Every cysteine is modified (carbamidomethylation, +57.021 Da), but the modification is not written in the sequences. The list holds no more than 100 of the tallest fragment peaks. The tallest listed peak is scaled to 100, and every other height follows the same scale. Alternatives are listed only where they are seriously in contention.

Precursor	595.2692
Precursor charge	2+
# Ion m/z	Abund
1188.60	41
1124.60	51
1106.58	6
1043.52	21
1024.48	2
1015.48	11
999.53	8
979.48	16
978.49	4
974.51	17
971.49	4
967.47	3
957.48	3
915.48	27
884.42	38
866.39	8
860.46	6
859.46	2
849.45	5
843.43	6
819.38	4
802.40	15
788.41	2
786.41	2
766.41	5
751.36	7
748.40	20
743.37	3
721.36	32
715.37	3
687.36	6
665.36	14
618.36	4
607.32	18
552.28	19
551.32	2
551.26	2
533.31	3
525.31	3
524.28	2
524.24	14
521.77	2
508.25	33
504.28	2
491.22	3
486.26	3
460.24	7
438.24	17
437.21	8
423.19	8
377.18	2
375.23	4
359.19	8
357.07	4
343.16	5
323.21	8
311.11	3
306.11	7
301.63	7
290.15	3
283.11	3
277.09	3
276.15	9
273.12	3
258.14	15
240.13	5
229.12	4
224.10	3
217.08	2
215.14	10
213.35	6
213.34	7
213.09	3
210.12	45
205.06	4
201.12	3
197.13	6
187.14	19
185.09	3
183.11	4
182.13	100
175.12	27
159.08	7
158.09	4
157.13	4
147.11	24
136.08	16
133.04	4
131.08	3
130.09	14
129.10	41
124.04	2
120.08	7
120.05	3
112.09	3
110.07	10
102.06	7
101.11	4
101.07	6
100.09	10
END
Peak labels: y1 +R at 175.12; y2 +D at 290.15; y3 +F at 437.21; y4 +A at 508.25; y5 +V at 607.32; y6 +N at 721.36; y7 +Y at 884.42; b2 +TG at 159.08; b3 +M(+15.99) at 306.11; y1-NH3 at 158.09; y2-NH3 at 273.12; y4-NH3 at 491.22; y8-CH4SO at 967.47; y9-CH4SO at 1024.48; a2 at 131.08; Imm-R-NH3 at 112.09; Imm-F at 120.08; Imm-Y at 136.08
Ranked matches:
1. TGM(+15.99)YNVAFDR, probability 0.99
Modifications: oxidation on M3
Monoisotopic mass: 1188.5234 Da
Precursor mass error: +0.4 ppm
Cleavages seen: 8 of 9
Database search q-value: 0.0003
Measured neutral mass: 1188.524 Da
Residues the ladder does not order: T1-G2

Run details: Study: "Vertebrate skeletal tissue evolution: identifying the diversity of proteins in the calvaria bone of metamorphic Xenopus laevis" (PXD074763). The specimen is from Xenopus laevis. Proteolytic enzyme: trypsin. Run on Q Exactive HF-X. The software merged each recognised isotope cluster into one peak at charge 1.